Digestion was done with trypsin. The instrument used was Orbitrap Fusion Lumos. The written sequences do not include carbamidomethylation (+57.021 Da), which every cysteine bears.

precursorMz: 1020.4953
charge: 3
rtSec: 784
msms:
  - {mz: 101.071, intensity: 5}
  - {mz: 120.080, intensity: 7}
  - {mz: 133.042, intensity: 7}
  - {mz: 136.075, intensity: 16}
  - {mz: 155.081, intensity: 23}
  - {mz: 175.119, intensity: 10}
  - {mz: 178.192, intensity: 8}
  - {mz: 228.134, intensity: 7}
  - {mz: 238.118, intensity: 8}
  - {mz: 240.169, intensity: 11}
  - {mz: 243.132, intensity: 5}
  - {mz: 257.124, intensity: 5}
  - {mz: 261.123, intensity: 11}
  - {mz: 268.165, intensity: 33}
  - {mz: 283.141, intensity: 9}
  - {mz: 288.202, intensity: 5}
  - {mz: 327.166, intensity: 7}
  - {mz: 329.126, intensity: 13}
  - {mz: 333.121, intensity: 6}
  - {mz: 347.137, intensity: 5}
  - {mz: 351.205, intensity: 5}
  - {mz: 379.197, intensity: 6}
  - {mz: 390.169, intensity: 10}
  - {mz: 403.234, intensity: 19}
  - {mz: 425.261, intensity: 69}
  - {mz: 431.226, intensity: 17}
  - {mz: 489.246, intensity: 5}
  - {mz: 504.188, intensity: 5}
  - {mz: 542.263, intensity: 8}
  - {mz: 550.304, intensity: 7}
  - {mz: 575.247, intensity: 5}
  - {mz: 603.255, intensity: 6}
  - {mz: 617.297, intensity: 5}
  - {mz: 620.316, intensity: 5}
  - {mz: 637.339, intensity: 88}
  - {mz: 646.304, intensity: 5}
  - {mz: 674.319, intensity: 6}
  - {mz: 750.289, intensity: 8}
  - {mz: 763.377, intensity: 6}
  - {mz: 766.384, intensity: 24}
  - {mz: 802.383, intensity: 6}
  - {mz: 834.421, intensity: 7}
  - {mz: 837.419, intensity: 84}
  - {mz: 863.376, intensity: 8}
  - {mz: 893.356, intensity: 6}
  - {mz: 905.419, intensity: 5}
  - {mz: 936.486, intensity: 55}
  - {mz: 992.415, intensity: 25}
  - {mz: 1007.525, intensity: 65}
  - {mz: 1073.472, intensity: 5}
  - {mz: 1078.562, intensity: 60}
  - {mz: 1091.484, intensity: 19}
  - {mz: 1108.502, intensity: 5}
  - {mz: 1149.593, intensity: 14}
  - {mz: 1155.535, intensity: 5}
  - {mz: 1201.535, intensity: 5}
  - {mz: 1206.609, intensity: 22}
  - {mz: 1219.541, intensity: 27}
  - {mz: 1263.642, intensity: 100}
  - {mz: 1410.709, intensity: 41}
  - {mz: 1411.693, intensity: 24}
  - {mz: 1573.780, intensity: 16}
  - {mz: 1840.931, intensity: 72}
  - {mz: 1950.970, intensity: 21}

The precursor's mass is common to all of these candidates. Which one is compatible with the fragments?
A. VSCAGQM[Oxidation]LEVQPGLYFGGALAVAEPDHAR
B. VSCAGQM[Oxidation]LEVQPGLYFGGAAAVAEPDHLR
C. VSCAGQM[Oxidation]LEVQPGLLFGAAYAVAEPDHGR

Option B. Ion matches (b and y): 15 for A, 22 for B and 10 for C.

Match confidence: 0.99
Fragment assignments:
101.071 Q immonium
120.080 F immonium
133.042 C(cam) immonium
136.075 Y immonium
155.081 int. PG
175.119 y1
228.134 int. VQ
243.132 int. LE
257.124 int. AGQ
268.165 int. PGL
283.141 int. QPG
288.202 y2
329.126 b3-H2O
333.121 int. GQM[Oxidation]
347.137 b3
390.169 int. M[Oxidation]LE
425.261 y3
431.226 int. PGLY
603.255 b6
620.316 y5-NH3
637.339 y5
750.289 b7
766.384 y6
837.419 y7
863.376 b8
936.486 y8
992.415 b9
1007.525 y9
1073.472 b10-H2O
1078.562 y10
1091.484 b10
1149.593 y11
1201.535 b11-H2O
1206.609 y12
1219.541 b11
1263.642 y13
1410.709 y14
1573.780 y15
1840.931 y18
1950.970 y19-H2O